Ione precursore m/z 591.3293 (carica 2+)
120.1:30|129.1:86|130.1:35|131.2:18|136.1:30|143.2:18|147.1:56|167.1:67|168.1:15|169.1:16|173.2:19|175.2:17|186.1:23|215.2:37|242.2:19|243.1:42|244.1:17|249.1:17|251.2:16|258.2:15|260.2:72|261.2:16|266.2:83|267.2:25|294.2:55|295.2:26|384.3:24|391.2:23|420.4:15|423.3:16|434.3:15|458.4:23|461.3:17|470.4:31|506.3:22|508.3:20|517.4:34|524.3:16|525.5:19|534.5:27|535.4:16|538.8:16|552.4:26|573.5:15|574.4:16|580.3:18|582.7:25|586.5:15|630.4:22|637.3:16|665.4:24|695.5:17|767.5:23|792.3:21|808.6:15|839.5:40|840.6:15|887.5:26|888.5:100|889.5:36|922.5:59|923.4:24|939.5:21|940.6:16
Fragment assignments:
ion	m/z
y1 +K	147.1
y2 +I	260.2
y5 +AAD	517.4
y6 +I	630.4
y7 +H	767.5
y7(2+)	384.3
y9 +AT	939.5
y9(2+)	470.4
b2 +LE	243.1
b5 +ATH	552.4
b6 +I	665.4
b9 +AAD	922.5
y1-H2O	129.1
y2-H2O	242.2
a2	215.2
a5	524.3
b9 iso1	923.4
y9 iso1	940.6
Possible peptides:
- LEATHIAADIK (99%)
PTMs: none
Chemical formula: C52H88N14O17
Calculated monoisotopic mass: 1180.6452 Da
Intensity explained: 35%
Cleavages seen: 6 of 10
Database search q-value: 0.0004
Protein: UspA domain-containing protein (A0A913XP47)
Protein positions: 82-92
Organism: Exaiptasia diaphana

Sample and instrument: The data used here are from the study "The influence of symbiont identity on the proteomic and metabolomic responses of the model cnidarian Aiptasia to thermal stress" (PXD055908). The sample was sourced from Exaiptasia diaphana. Sample conditions: material: host tissue fraction (symbionts removed). Protease for the digest: trypsin. Instrument: Orbitrap Fusion Lumos, HCD. Fragment masses are of low resolution, good to about 0.5 m/z.